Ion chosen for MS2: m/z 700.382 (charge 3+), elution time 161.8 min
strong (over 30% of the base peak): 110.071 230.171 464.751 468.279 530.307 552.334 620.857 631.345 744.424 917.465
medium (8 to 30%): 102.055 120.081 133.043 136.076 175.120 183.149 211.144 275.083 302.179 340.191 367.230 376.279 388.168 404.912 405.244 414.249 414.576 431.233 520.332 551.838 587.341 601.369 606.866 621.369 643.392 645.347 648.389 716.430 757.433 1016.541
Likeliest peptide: (+229.16)-HTYLPLEVC(+57.02)NIVAGQR 0.99
Molecular formula: C90[13C]4H152N25[15N]O26S | Matched intensity: 63% | Cleavages seen: 11 of 15 | Precursor neutral mass: 2098.124 Da | Residues the ladder does not order: P5-E7, A13-Q15
Interpreted peaks:
ion	m/z
immonium E	102.055
immonium H	110.071
immonium C(cam)	133.043
immonium Y	136.076
y1	175.120
internal-LP-CO	183.149
internal-LP	211.144
whole tag	230.171
internal-C(+57.02)N	275.083
b1	367.230
internal-C(+57.02)NI	388.168
y4	431.233
b2	468.279
y5	530.307
b3	631.345
y6	643.392
a4	716.430
b4	744.424
y7	757.433
y8	917.465
y9	1016.541

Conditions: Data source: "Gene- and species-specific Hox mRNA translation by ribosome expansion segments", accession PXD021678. Sample source (organism): Mus musculus. Experimental condition: strain: C3H/10T1/2; material: cell lysate; extract: 4xS1m aptamer RNA pulldown, RNase A eluate. Protein digestion was performed with trypsin. The spectra come from LTQ Orbitrap Elite, and fragmentation was by HCD.